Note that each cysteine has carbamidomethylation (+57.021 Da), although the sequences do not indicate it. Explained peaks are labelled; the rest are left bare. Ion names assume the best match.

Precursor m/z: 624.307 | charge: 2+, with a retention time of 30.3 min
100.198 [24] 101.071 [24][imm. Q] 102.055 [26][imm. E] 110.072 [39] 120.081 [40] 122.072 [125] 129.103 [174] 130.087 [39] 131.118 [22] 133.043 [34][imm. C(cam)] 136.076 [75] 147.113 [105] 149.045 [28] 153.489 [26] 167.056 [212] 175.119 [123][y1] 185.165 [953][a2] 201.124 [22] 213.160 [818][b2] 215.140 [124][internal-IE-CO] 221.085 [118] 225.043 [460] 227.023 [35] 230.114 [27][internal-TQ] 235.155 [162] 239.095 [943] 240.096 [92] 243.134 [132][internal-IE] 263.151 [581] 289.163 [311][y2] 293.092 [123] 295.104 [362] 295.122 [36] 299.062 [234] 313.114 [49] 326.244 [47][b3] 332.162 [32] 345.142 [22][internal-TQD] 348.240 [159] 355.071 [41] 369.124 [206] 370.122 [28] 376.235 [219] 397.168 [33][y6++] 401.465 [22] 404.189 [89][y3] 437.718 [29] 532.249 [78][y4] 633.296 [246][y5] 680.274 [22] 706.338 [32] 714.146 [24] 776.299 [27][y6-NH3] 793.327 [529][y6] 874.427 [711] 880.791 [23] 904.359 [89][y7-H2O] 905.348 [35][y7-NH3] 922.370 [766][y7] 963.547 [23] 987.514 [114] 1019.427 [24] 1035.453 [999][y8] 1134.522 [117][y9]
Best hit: IVIECTQDNR
How sure: 0.99
Not ruled out: none close
Calculated mass: 1246.5976 Da; Cleavages seen: 9 of 9; Protein: DmX-like protein 1 (DMXL1, Q9Y485); Residues the ladder does not order: none

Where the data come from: Sample origin: Homo sapiens. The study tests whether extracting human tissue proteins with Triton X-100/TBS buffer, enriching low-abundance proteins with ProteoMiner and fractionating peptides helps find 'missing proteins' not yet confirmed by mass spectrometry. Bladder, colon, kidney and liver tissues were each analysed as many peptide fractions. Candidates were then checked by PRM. Sample details: material: bladder tissue; method: LC-MS/MS, Q Exactive HF. Frag. method: HCD.